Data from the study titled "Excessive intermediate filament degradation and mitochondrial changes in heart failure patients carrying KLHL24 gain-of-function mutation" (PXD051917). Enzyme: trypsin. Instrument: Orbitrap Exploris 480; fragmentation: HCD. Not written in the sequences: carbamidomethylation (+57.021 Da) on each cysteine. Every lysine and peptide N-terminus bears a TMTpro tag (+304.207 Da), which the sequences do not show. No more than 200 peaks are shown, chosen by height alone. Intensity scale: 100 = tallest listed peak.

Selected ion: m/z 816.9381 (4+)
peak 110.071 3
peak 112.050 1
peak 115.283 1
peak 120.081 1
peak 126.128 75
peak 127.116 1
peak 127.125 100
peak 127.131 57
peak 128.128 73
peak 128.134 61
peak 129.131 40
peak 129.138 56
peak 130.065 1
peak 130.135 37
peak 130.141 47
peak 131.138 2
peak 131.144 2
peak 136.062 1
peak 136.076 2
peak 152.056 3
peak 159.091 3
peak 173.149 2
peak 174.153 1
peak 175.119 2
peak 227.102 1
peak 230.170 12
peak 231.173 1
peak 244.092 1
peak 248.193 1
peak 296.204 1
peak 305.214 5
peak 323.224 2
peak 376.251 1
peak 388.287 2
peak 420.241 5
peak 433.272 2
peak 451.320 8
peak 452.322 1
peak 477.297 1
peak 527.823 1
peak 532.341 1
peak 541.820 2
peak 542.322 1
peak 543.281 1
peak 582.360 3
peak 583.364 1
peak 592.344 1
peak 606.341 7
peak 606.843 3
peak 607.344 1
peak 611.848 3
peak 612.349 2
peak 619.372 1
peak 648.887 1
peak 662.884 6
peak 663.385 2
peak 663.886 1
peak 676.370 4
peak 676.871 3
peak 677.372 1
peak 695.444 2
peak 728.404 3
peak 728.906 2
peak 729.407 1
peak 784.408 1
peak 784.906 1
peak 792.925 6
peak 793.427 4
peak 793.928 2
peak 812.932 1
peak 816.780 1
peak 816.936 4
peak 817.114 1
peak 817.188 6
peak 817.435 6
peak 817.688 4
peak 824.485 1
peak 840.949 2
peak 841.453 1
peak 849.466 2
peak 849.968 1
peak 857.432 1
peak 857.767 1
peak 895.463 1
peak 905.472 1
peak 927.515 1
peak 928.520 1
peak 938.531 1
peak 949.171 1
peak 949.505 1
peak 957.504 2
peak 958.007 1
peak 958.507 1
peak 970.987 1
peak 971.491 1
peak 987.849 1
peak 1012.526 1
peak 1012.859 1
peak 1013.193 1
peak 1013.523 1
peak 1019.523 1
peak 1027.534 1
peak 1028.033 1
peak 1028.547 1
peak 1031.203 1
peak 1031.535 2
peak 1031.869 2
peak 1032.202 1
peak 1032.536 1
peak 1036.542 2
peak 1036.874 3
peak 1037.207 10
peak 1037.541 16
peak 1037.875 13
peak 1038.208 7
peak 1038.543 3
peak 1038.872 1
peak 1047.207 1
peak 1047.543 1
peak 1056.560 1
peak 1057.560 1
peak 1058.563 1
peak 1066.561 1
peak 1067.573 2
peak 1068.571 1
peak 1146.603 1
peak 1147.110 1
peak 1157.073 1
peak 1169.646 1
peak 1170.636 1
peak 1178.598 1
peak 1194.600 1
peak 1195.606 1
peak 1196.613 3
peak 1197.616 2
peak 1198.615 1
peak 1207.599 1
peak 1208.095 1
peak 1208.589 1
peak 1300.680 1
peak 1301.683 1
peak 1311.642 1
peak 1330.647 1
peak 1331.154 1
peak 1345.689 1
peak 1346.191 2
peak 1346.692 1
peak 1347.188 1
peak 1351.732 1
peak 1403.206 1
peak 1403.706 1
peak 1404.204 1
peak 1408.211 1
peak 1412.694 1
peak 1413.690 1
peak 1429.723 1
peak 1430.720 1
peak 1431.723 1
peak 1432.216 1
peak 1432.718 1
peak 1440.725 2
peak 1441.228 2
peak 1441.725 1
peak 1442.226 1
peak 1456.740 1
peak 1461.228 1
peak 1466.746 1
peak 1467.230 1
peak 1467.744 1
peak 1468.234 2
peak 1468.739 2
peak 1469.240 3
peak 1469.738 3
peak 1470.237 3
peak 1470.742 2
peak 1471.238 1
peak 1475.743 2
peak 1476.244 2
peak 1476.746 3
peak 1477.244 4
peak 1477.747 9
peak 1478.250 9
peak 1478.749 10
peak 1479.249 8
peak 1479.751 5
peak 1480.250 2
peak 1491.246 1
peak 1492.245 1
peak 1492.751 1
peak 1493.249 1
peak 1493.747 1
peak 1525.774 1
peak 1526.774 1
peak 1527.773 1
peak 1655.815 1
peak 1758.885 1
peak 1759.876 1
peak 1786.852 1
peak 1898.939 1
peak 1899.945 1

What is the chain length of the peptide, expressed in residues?
The peptide is 19 residues long.

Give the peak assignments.
ion	m/z
tag reporter	126.13
tag reporter	127.13
tag reporter	127.13
tag reporter	128.13
tag reporter	128.13
tag reporter	129.13
tag reporter	129.14
tag reporter	130.14
tag reporter	130.14
tag reporter	131.14
tag reporter	131.14
intact tag	305.21
b1	420.24
y1	451.32
y1 iso1	452.32
b3++	477.30
b4++	541.82
b4++ iso1	542.32
y2	582.36
y2 iso1	583.36
b5++	606.34
b5++ iso1	606.84
b5++ iso2	607.34
y7++	611.85
y7++ iso1	612.35
b6++	662.88
b6++ iso1	663.39
b6++ iso2	663.89
y8++	676.37
y8++ iso1	676.87
y8++ iso2	677.37
y3	695.44
b7++	728.40
b7++ iso1	728.91
b7++ iso2	729.41
y10++	784.41
y10++ iso1	784.91
b8++	792.93
b8++ iso1	793.43
b8++ iso2	793.93
precursor++++	816.94
precursor++++ iso1	817.19
precursor++++ iso2	817.44
precursor++++ iso3	817.69
y4	824.49
y11++	840.95
y11++ iso1	841.45
b9++	849.47
b9++ iso1	849.97
b16+++	857.43
b16+++ iso1	857.77
y12++	905.47
y5	938.53
y18+++	949.17
y18+++ iso1	949.51
b11++	957.50
b11++ iso1	958.01
b11++ iso2	958.51
y13++	970.99
y13++ iso1	971.49
y14++	1027.53
y14++ iso1	1028.03
y8	1351.73
y9	1466.75

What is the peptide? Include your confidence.
1) DKTEELMELTDEQRNELMK: 99%

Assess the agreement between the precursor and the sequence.
+1.0 ppm, based on a calculated m/z of 816.9373.